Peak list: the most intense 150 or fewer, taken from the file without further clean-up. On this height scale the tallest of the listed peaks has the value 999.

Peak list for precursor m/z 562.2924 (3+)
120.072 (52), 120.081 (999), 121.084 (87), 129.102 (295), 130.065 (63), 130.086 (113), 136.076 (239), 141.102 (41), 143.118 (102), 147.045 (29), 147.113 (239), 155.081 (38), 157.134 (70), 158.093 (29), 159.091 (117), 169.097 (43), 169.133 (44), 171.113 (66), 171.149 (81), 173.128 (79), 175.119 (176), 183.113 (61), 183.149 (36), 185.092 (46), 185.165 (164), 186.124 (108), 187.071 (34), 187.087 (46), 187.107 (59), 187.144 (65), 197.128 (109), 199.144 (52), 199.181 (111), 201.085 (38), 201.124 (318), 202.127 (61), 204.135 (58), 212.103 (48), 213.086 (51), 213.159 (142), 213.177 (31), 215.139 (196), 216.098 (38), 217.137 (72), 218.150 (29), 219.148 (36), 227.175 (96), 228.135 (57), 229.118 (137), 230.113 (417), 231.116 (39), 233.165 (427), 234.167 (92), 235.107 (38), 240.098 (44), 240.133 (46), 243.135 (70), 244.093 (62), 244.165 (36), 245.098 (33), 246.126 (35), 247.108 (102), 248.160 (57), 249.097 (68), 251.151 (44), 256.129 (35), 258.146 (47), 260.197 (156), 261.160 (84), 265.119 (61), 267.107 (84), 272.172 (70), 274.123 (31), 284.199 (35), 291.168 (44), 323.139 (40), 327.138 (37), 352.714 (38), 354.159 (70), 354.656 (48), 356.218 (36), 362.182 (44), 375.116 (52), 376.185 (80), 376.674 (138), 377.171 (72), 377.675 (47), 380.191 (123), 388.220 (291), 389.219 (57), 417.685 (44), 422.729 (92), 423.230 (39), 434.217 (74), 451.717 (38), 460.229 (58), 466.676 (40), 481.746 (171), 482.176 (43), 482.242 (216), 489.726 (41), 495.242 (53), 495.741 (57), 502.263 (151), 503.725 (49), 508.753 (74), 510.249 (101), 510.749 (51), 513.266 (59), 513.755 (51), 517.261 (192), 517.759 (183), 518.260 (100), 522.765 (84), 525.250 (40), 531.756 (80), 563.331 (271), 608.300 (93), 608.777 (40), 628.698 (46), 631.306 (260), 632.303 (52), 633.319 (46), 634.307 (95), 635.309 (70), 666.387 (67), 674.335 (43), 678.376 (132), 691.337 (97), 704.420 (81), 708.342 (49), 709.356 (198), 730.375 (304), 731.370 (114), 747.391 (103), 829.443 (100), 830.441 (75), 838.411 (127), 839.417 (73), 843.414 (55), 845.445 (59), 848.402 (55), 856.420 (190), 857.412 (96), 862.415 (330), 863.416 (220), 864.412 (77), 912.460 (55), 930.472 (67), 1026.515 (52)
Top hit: EHIIDTFVVENPSGK
Confidence: firm
Other contenders: -
Mods: none; Formula: C75H117N19O25; Monoisotopic mass: 1683.8468 Da; Mass error: +5.1 ppm; Bonds covered: 12 of 14; From protein: Glycylpeptide N-tetradecanoyltransferase 2 (Nmt2, O70311); Taxon: Mus musculus; Observed mass: 1683.855 Da; Order not shown by the fragments: E1-H2, I4-D5
Annotated peaks:
147.113  y1
204.135  y2
291.168  y3
388.220  y4
502.263  y5
631.306  y6
730.375  y7
829.443  y8
267.107  b2
380.191  b3
608.300  b5
709.356  b6
856.420  b7
129.102  y1-H2O
130.086  y1-NH3
186.124  y2-H2O
187.107  y2-NH3
249.097  b2-H2O
362.182  b3-H2O
691.337  b6-H2O
838.411  b7-H2O
120.081  imm. F
121.084  imm. F M+1
389.219  y4 M+1
632.303  y6 M+1
830.441  y8 M+1
839.417  b7-H2O M+1

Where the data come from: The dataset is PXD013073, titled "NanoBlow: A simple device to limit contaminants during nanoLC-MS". The material is from Mus musculus. Sample details: material: brain tryptic digest; dose: 100 ng peptide injected. Protease: trypsin. Spectra from Q Exactive, fragmentation method HCD.